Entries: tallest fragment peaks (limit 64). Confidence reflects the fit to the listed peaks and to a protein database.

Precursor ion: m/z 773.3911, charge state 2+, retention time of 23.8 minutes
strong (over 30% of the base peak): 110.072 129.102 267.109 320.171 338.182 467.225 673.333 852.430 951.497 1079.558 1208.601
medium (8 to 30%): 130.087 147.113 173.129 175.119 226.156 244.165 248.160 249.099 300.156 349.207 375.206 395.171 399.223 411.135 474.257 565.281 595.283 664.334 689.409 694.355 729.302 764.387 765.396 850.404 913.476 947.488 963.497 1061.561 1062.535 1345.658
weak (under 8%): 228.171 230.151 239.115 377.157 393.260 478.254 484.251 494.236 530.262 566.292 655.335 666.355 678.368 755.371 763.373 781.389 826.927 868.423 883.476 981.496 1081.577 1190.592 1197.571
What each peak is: y1 147.11, y2 248.16, y3 349.21, y4 478.25, y5 565.28, y6 678.37, y7 765.40, y8 852.43, y9 951.50, y10 1079.56, y11 1208.60, y12 1345.66, y12(2+) 673.33, b3 338.18, b4 467.23, b5 595.28, b6 694.36, b7 781.39, b8 868.42, b9 981.50, b11 1197.57, y1-H2O 129.10, y1-NH3 130.09, y2-H2O 230.15, y10-NH3 1062.54, y11-H2O 1190.59, y12-H2O(2+) 664.33, b3-H2O 320.17, b7-H2O 763.37, b8-H2O 850.40, b9-H2O 963.50, a2 173.13, a6 666.36, precursor-H2O(2+) 764.39, internal HE-CO 239.12, internal HE-H2O 249.10, internal HE 267.11, internal HEQV 494.24, imm H 110.07
Best match: SIHEQVSSISETTK
Match confidence: secure
Chemical formula: C64H108N18O26 | Precursor neutral mass: 1544.768 Da | Order taken from the database: S1-I2

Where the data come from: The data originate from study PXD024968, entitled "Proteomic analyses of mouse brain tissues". Species sampled: Mus musculus. Cleaved with trypsin. Instrument = Q Exactive HF; fragmentation = HCD.